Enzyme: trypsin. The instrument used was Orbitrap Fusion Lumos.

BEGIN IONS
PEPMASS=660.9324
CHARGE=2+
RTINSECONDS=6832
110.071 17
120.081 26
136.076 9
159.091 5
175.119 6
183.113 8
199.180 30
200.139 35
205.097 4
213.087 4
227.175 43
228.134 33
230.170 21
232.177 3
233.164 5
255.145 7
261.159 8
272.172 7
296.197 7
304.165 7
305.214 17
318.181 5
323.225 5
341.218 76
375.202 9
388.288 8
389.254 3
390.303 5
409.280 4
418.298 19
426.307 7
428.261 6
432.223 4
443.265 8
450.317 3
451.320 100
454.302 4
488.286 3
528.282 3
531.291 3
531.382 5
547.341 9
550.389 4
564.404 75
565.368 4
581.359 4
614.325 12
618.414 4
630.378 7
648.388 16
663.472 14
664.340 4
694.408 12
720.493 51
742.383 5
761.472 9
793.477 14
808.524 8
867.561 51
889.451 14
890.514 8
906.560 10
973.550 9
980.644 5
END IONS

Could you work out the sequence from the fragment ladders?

The 2+ precursor ion, m/z 660.9324, has neutral mass 1319.850 Da.

We read the y series from the C-terminus, starting from water plus a proton (19.018):
y1 451.320: +432.302 = K(+304.21)
y2 564.404: +113.084 = L/I
y3 663.472: +99.068 = V
y4 720.493: +57.021 = G
y5 867.561: +147.068 = F
y6 980.644: +113.083 = L/I
MH+ - last y ion: 340.21 = a gap, left open

b series, reading in from the N-terminus, initial value a proton (1.007):
b2 227.175: +226.168 = tentatively L/I + L/I
b3 341.218: +114.043 = N
b4 454.302: +113.084 = L/I

Putting the steps together: [gap 226.168]NLFGVLK[+304.2071]. This is not a full sequence. Any L could be I.

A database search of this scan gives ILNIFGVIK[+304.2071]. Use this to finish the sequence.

226.168 Da is IL, whose residues add up to 226.168.
The whole peptide comes to 1319.850 Da, against 1319.850 measured.

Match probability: 0.99
Ion assignments: 120.081 (imm F), 199.180 (a2+), 200.139 (LN-CO internal), 205.097 (FG internal), 227.175 (b2+), 228.134 (LN internal), 233.164 (IF-CO internal), 261.159 (IF internal), 304.165 (FGV internal), 305.214 (tag ion), 318.181 (IFG internal), 341.218 (b3+), 375.202 (NIF internal), 426.307 (a4+), 432.223 (NIFG internal), 451.320 (y1+), 454.302 (b4+), 488.286 (LNIF internal), 564.404 (y2+), 663.472 (y3+), 720.493 (y4+), 867.561 (y5+), 980.644 (y6+)